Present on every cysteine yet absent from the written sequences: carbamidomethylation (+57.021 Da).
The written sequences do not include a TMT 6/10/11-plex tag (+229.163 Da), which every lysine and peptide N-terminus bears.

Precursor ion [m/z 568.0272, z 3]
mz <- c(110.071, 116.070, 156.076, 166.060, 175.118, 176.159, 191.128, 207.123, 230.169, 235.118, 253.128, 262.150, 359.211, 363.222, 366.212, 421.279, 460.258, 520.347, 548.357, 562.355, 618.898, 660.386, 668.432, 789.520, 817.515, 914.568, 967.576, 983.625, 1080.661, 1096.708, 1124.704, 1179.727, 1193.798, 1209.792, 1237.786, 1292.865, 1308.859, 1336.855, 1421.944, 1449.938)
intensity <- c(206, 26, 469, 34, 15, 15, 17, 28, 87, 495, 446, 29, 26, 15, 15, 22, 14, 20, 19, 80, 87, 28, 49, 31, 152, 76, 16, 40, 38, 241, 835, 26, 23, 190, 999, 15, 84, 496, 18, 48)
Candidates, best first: {"ETKPPLIVLPH": "99%"}
Modifications: only the fixed ones; Molecular formula: C75[13C]8H138N16[15N]2O19; Monoisotopic mass: 1701.0595 Da; Bonds covered: 9 of 10; From protein: acylaminoacyl-peptidase (NEMVEDRAFT_v1g167135, A7S6Q1); Protein positions: 491-501; Measured neutral mass: 1701.060 Da
Peak assignments: 156.076 y(1), 253.128 y(2), 366.212 y(3), 359.211 b(1), 460.258 b(2), 817.515 b(3), 914.568 b(4), 1124.704 b(6), 1237.786 b(7), 1336.855 b(8), 1449.938 b(9), 235.118 y(2)-18, 789.520 a(3), 1096.708 a(6), 1209.792 a(7), 1308.859 a(8), 1421.944 a(9), 421.279 int PPLI, 520.347 int PPLIV, 110.071 immonium H, 230.169 intact tag

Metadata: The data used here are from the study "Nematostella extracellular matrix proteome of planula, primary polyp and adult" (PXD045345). organism=Nematostella vectensis. Experimental condition: material: decellularized mesoglea (extracellular matrix). Proteins were subjected to digestion with trypsin. The experiment used Q Exactive as its mass spectrometer.